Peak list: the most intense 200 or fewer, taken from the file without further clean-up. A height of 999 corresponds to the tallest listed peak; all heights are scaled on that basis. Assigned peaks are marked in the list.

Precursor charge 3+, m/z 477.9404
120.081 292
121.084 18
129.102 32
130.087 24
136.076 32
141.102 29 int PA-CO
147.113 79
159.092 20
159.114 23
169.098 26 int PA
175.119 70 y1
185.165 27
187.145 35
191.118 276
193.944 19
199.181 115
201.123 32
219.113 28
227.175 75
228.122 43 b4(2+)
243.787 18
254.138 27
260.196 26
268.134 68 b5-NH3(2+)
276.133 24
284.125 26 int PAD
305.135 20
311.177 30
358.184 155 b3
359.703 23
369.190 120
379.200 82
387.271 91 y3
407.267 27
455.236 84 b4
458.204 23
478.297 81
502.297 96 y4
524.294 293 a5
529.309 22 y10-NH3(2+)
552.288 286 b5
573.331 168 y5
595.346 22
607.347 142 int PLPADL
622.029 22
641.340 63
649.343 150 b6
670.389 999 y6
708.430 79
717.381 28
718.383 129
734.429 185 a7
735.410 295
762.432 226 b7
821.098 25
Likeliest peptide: NSRPPPLPADLVR - confident
Mods: none
Molecular formula: C63H106N20O18
Monoisotopic mass: 1430.7994 Da
Cleavages seen: 9 of 12
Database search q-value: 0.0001
Taxon: Trichoplusia ni
Observed mass: 1430.799 Da

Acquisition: Species listed for the study: Spodoptera frugiperda and Trichoplusia ni. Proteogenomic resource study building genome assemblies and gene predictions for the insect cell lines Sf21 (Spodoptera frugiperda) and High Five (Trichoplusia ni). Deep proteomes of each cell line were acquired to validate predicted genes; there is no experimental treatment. Recorded for this sample: strain: High Five; material: cells; extract: tryptic peptides, high pH reversed-phase prefractionated; method: MaxQuant Andromeda peak list, HCD FTMS. The proteins underwent trypsin digestion. These are deconvoluted peaks, so an ion of higher charge, the precursor included, can appear at its 1+ m/z.